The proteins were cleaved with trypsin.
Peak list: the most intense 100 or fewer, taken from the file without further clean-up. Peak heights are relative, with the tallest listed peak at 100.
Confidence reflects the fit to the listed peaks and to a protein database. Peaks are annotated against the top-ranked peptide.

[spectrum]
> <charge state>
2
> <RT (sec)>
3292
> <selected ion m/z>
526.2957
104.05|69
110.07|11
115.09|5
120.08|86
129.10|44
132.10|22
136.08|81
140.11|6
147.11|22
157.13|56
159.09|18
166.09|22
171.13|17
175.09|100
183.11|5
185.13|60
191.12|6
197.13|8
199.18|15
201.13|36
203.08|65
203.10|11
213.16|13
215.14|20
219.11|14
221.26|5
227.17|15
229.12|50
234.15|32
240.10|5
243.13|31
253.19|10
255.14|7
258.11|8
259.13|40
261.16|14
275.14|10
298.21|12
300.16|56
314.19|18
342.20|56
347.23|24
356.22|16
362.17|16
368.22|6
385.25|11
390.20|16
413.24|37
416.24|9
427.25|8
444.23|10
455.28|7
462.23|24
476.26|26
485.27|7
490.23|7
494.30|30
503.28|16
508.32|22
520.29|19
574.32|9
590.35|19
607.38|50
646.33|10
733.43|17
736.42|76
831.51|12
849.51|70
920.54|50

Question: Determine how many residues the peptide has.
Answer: 9 amino acid residues.

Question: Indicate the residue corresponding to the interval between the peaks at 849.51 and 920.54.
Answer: Spacing 71.03 -> alanine (A), residue mass 71.04.

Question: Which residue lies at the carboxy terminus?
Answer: The residue is lysine (K).

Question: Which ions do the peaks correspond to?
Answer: y1 +K 147.11 | y2 +S 234.15 | y3 +L 347.23 | y4 +F 494.30 | y5 +L 607.38 | y6 +E 736.42 | y7 +I 849.51 | y8 +A 920.54 | b2 +MA 203.08 | y5-17 590.35 | a2 175.09 | internal IEL 356.22 | internal ELF 390.20 | internal AIEL 427.25 | internal IELF 503.28 | immonium M 104.05 | immonium F 120.08

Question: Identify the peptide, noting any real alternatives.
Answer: MAIELFLSK (99%)

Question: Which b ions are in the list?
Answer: b2.

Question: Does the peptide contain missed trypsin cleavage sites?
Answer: Count: 0.

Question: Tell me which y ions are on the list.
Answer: y1, y2, y3, y4, y5, y6, y7 and y8.

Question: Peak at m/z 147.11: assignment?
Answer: What appears at m/z 147.11 is y1, namely the last residue (K), charge 1+.